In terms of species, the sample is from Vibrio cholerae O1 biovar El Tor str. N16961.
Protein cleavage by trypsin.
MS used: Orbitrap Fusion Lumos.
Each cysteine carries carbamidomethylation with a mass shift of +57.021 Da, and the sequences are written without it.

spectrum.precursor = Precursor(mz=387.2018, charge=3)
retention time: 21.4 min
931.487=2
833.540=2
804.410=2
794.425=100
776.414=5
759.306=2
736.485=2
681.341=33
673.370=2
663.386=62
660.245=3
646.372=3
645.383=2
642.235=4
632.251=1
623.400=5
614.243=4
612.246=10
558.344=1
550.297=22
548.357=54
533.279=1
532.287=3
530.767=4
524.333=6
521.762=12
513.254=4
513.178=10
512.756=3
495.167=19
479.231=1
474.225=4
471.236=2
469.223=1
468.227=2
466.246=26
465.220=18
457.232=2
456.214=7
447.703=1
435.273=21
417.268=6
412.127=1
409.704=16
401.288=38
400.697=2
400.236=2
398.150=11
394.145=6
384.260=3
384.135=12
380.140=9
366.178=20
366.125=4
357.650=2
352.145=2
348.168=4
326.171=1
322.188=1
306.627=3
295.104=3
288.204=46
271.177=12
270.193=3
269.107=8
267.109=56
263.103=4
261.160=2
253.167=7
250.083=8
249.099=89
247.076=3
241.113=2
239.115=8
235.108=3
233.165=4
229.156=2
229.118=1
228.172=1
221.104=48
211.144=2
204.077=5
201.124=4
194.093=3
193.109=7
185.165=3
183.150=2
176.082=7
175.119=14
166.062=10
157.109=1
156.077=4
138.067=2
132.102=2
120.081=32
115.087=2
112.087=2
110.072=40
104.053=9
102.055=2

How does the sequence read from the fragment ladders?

Precursor neutral mass is 1158.584 Da (m/z 387.2018, charge state 3+).

Reading the y ions from the C-terminus, with water plus a proton (19.018) as the start:
y1 132.102: +113.084 = L/I
y2 288.204: +156.102 = R
y3 401.288: +113.084 = L/I
y4 548.357: +147.069 = F
y5 663.386: +115.029 = D
y6 794.425: +131.039 = M
y7 931.487: +137.062 = H
From the last y ion to the intact peptide (MH+): 228.10 = a gap that could be D + L/I, or E + V, or M + P, or N + N

b series, N-terminal end first, starting from the mass of a proton (1.007):
b2 229.118: +228.111 = a gap that could be D + L/I, or E + V, or M + P
b3 366.178: +137.060 = H
b5 612.246: +246.068 = a gap that could be D + M

So far the sequence reads <gap 228.111>HMDFLRL, with masses in place of the unread parts. L stands for leucine or isoleucine, which have the same mass.

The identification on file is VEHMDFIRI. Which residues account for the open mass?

VE accounts for the 228.111 gap (calc. 228.111).
The peptide's calculated mass is 1158.586 Da.

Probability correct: 99%
Assignments:
imm. E: 102.055
imm. M: 104.053
imm. H: 110.072
imm. R-NH3: 112.087
imm. F: 120.081
y1: 132.102
a2: 201.124
b2: 229.118
internal FI-CO: 233.165
internal DF-CO: 235.108
internal EH-CO: 239.115
internal HM-CO: 241.113
internal MD: 247.076
internal EH-H2O: 249.099
internal FI: 261.160
internal DF: 263.103
internal EH: 267.109
internal HM: 269.107
y2-H2O: 270.193
y2-NH3: 271.177
y2: 288.204
b5^2: 306.627
b3-H2O: 348.168
b3: 366.178
internal EHM-H2O: 380.140
internal HMD: 384.135
y3-NH3: 384.260
internal MDF: 394.145
internal EHM: 398.150
y3: 401.288
y7^2: 466.246
internal EHMD: 513.178
y8-H2O^2: 521.762
y8^2: 530.767
internal DFIR: 532.287
y4: 548.357
b5: 612.246
y5: 663.386
y6-H2O: 776.414
y6: 794.425
y7: 931.487
Likely also present: IVDPLVHLVR (3+, m/z 387.58): y1 175.119, y4 524.333, y5 623.400, y6 736.485, y7 833.540